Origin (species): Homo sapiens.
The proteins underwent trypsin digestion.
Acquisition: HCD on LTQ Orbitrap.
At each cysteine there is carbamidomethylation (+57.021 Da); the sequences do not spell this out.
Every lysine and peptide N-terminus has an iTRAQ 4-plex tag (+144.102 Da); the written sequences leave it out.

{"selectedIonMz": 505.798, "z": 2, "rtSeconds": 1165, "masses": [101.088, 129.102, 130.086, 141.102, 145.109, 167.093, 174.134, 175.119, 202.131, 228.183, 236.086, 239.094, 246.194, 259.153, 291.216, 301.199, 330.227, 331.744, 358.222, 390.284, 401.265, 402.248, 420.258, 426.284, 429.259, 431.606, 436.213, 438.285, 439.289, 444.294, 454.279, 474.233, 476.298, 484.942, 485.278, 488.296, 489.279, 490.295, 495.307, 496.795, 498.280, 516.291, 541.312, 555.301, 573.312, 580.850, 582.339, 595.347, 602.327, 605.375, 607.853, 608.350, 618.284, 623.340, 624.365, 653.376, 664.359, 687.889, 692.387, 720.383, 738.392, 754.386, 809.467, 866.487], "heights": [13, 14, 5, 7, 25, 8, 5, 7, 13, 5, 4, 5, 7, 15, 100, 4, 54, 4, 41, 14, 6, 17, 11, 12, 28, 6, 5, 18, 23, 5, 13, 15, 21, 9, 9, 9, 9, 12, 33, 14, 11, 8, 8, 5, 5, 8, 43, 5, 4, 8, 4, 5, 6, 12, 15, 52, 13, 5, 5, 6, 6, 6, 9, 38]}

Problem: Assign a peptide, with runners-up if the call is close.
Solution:
- GGVASGFK 99%

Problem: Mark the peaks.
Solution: y1 at 291.22, y2 at 438.29, y3 at 495.31, y4 at 582.34, y5 at 653.38, y7 at 809.47, b1 at 202.13, b2 at 259.15, b3 at 358.22, b4 at 429.26, b5 at 516.29, b6 at 573.31, b7 at 720.38, b5-H2O at 498.28, b6-H2O at 555.30, a1 at 174.13, a3 at 330.23, a4 at 401.27, a5 at 488.30, a7 at 692.39, precursor-H2O(2+) at 496.80, cleaved tag at 145.11

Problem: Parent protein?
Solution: Gelsolin (GSN, P06396), residues 170 to 177 (shared; other genes: 1).

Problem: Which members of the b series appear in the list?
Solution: b1, b2, b3, b4, b5, b6 and b7.

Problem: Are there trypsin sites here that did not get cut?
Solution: Zero.